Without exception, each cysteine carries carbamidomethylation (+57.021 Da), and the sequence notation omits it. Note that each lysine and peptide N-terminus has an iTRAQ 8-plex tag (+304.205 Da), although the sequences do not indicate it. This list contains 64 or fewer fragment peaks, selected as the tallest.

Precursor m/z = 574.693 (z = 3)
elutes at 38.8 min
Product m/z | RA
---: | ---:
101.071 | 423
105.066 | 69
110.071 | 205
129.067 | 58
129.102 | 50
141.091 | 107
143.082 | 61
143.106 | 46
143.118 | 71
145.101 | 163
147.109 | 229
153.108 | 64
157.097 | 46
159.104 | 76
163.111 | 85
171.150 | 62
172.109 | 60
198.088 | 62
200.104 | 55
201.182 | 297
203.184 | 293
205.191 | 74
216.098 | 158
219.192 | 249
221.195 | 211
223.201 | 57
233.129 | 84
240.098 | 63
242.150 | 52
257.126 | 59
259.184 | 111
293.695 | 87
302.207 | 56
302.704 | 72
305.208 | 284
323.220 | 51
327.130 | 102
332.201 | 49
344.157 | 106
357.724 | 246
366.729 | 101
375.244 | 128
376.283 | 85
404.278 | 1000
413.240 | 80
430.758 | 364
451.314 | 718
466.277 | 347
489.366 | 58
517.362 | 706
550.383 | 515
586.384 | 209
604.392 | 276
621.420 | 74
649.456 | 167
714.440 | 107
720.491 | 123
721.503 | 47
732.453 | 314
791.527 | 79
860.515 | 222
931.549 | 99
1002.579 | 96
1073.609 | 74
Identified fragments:
451.314 y1 +K
550.383 y2 +V
649.456 y3 +V
720.491 y4 +A
791.527 y5 +A
404.278 b1 +V
517.362 b2 +L
604.392 b3 +S
732.453 b4 +Q
860.515 b5 +Q
931.549 b6 +A
1002.579 b7 +A
1073.609 b8 +A
586.384 b3-H2O
714.440 b4-H2O
376.283 a1
489.366 a2
143.082 int(AA)
172.109 int(QA-CO)
198.088 int(SQ-H2O)
200.104 int(QA)
216.098 int(SQ)
242.150 int(AAV)
344.157 int(SQQ)
101.071 immonium Q
305.208 tag ion
Candidate sequences:
#1 VLSQQAAAVVK, near certain, 99%
Chemical formula: C63[13C]14H136N20[15N]2O21 | Monoisotopic mass: 1721.0661 Da | Backbone bonds with an ion: 10 of 10 | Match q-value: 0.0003 | From protein: Adenylosuccinate lyase (ADSL, A0A8C2NZF4) | Stretches of unproven order: none

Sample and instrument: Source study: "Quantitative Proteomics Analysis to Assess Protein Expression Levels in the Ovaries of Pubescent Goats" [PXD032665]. Organism(s): Capra hircus. Digestion enzyme: trypsin. The spectra were recorded on Q Exactive HF.